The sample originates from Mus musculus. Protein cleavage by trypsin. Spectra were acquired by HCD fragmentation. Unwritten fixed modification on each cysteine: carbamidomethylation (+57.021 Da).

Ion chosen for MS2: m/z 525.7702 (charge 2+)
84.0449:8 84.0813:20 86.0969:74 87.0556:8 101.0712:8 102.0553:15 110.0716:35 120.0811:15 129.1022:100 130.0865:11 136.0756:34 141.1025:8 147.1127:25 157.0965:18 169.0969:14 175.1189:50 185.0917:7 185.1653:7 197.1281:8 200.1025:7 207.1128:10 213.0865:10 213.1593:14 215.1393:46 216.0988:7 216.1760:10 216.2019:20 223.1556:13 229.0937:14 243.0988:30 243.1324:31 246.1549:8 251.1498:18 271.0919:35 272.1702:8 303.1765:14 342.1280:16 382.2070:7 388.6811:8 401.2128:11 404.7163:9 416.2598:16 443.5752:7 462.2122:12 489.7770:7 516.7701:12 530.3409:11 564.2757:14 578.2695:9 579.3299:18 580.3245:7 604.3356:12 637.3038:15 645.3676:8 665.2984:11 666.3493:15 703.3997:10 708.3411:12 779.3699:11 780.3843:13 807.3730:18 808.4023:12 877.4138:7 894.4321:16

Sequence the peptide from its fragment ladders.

Precursor (2+) at m/z 525.7702: neutral mass 1049.526 Da.

y series read C-terminus first; origin at water plus a proton (19.018):
y1 175.1189: +156.1011 = R
y2 303.1765: +128.0576 = Q
y3 416.2598: +113.0833 = L/I
y4 579.3299: +163.0701 = Y
y5 666.3493: +87.0194 = S
y6 780.3843: +114.0350 = N
y7 894.4321: +114.0478 = N
What is left from the last y ion to MH+: 156.10 = tentatively R, or G + V, order unknown

Sequence with mass gaps: {156.10}NNSYLQR. L stands for leucine or isoleucine, which have the same mass.

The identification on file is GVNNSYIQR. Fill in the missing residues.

GV weighs 156.090, for the gap of 156.10.
Whole peptide: calculated 1049.525 Da, measured 1049.526.

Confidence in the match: 99%
Peaks accounted for: 129.1022 (a2) | 86.0969 (imm L/I) | 175.1189 (y1) | 136.0756 (imm Y) | 579.3299 (y4) | 157.0965 (b2) | 416.2598 (y3) | 894.4321 (y7) | 666.3493 (y5) | 303.1765 (y2) | 780.3843 (y6) | 516.7701 (precursor-H2O++) | 87.0556 (imm N) | 84.0449 (imm Q-NH3) | 101.0712 (imm Q) | 877.4138 (y7-NH3)